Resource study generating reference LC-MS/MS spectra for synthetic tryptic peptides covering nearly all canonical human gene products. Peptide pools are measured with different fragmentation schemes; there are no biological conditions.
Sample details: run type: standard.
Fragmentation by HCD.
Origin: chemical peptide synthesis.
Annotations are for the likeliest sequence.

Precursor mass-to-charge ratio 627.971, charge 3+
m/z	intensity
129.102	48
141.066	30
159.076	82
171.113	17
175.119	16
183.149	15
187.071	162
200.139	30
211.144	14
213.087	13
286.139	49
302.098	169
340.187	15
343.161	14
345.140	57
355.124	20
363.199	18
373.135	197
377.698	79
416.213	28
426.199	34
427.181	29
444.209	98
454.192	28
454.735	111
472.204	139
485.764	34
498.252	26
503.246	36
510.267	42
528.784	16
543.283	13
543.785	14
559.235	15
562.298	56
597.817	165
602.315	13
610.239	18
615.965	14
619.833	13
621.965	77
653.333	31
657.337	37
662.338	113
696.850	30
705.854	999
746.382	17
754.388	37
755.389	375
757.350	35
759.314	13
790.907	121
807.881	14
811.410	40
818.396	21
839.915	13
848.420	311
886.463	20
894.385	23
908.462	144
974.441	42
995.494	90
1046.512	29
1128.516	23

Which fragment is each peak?
159.076 [a2+], 171.113 [int. AV], 175.119 [y1+], 187.071 [b2+], 200.139 [int. AK], 286.139 [int. DAV], 302.098 [b3+], 345.140 [a4+], 355.124 [b4-H2O+], 363.199 [y3+], 373.135 [b4+], 377.698 [y6++], 416.213 [int. SEAK], 444.209 [b9++], 454.192 [b5-H2O+], 454.735 [y8++], 472.204 [b5+], 498.252 [y9++], 510.267 [y4+], 559.235 [b6+], 562.298 [y10++], 597.817 [y11++], 621.965 [p-H2O+++], 653.333 [y12-H2O++], 657.337 [y5+], 662.338 [y12++], 696.850 [y13-H2O++], 705.854 [y13++], 746.382 [y14-H2O++], 754.388 [y6+], 755.389 [y14++], 759.314 [b8+], 790.907 [y15++], 811.410 [y7+], 839.915 [y16-NH3++], 848.420 [y16++], 908.462 [y8+], 974.441 [b10+], 995.494 [y9+], 1128.516 [b12+]

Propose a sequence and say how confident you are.
GEDAVSEAKSPGPFFSTR
How sure: high, 99%

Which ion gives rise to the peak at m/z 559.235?
It is b6+ at m/z 559.235: the first 6 residues (GEDAVS), charge 1+.

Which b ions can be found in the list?
b2, b3, b4, b5, b6, b8, b9, b10 and b12.